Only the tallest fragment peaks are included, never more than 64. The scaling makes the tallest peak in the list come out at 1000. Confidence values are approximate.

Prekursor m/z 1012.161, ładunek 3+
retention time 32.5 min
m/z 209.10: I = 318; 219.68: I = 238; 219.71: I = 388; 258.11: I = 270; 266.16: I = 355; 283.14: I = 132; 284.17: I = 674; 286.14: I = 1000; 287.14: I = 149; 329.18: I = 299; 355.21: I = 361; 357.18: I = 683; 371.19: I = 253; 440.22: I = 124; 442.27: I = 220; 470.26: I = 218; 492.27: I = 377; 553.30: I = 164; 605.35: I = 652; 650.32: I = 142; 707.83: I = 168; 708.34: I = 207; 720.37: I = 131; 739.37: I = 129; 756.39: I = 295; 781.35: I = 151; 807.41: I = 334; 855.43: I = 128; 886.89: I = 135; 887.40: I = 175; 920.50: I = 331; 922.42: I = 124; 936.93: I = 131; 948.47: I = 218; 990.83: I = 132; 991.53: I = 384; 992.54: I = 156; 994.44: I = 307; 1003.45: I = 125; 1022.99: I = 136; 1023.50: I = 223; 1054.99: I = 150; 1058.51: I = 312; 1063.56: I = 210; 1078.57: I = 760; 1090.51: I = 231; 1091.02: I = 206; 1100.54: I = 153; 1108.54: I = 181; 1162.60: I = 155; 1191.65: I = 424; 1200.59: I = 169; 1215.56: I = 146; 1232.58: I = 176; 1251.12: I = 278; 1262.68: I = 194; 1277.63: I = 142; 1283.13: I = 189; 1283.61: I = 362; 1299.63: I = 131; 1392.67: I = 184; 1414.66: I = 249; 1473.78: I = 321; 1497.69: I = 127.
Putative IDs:
1. VADALTNAVAHVDDM[Oxidation]PNALSALSDLHAHK with a sodium ion in place of a proton (+21.982 Da); the site is not settled 90%
Assignments:
209.10  int(AH)
258.11  int(ADA)
266.16  y2-H2O
283.14  int(PNA)
284.17  y2
286.14  b3
329.18  a4
355.21  y3
357.18  b4
371.19  int(ADAL)
442.27  a5
470.26  b5
492.27  y4
553.30  b6-H2O
605.35  y5
707.83  b14 2+
708.34  b14 2+ isotope
720.37  y6
739.37  b8-NH3
756.39  b8
781.35  b15 2+
807.41  y7
886.89  b17 2+
887.40  b17 2+ isotope
920.50  y8
922.42  b18 2+
936.93  y17 2+
990.83  prec-CH4SO 3+
991.53  y9
1022.99  y19-CH4SO 2+
1023.50  y19-CH4SO 2+ isotope
1054.99  y19 2+
1058.51  y20-CH4SO 2+
1063.56  b11
1078.57  y10
1090.51  y20 2+
1191.65  y11
1200.59  y23-CH4SO 2+
1215.56  b24 2+
1232.58  y23 2+
1262.68  y12
1277.63  b13
1283.13  y24 2+
1414.66  b14
1473.78  y14
1497.69  b15-CH4SO

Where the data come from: The proteins underwent trypsin digestion. These are HCD spectra acquired on Q Exactive HF.